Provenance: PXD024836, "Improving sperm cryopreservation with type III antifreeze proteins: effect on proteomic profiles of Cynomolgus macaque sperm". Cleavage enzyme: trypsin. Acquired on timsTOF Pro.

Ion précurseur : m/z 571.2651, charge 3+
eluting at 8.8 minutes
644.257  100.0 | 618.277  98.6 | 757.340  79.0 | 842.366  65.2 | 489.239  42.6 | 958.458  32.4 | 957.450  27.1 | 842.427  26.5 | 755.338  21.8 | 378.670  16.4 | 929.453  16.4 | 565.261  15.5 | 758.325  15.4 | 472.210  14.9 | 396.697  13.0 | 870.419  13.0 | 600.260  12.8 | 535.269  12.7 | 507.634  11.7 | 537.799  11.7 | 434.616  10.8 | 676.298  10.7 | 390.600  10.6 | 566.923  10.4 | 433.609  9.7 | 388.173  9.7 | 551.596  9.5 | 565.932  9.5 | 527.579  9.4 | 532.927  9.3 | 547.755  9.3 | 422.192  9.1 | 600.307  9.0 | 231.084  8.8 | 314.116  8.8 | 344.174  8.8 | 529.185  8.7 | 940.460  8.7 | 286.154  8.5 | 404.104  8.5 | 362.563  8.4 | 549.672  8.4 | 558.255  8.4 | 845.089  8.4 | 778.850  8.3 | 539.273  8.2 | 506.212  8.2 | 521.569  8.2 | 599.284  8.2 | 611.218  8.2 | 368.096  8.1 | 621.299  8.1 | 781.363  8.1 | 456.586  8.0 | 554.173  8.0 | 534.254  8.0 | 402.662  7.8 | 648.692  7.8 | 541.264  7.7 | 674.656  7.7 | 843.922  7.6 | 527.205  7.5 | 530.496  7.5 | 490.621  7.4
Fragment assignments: {"489.239": "y4+", "618.277": "y5+ +E", "755.338": "y6+ +H", "842.366": "y7+ +S", "532.927": "y13+++", "644.257": "b5+", "757.340": "b6+ +L", "870.419": "b7+ +L", "957.450": "b8+ +S", "547.755": "b9++ +H", "676.298": "b11++ +EQ", "472.210": "y4-NH3+", "600.260": "y5-H2O+", "314.116": "b5-NH3++", "842.427": "a7+", "929.453": "a8+", "565.261": "prec-H2O+++", "958.458": "b8+ isotope"}
Likeliest peptide: DREQDLLSHEQEGR [90%]
PTMs: none
Bonds covered: 8 of 13
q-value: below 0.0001
Stretches of unproven order: R2-D5, E12-R14